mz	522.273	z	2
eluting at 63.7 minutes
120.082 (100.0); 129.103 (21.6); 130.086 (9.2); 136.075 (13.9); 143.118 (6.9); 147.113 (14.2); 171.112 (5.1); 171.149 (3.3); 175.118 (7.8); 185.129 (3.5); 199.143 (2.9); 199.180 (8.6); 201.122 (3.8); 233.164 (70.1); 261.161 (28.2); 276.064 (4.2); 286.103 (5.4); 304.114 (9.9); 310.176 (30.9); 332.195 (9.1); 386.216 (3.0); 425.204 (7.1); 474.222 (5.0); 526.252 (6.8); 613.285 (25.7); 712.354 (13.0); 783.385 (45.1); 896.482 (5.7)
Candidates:
1. FLAVSTDYK	99%
Monoisotopic mass: 1042.5335 Da
Cleavages seen: 8 of 8
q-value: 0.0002
Source protein: NDUFA4, mitochondrial complex associated like 2 (Ndufa4l2, D3ZXX8)
Protein positions: 70-78
Organism: Rattus norvegicus
Neutral mass: 1042.531 Da
Order not fixed by the main ion series: none
Assigned peaks: 120.082 imm. F, 129.103 y1-H2O, 130.086 y1-NH3, 136.075 imm. Y, 143.118 int(AV-CO), 147.113 y1, 171.112 int(AV), 185.129 int(LA), 233.164 a2, 261.161 b2, 286.103 int(STD-H2O), 304.114 int(STD), 310.176 y2, 332.195 b3, 425.204 y3, 526.252 y4, 613.285 y5, 712.354 y6, 783.385 y7, 896.482 y8

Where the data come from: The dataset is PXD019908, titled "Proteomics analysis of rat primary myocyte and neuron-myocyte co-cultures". Sample organism: Rattus norvegicus. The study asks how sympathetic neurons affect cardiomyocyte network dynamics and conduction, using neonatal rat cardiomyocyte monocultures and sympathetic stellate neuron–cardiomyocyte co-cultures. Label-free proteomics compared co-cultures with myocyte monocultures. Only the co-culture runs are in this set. Sample conditions: material: neonatal cardiomyocyte and sympathetic neuron co-culture cells; treatment: co-culture with sympathetic stellate neurons. Digestion was done with trypsin. Instrument: Q Exactive.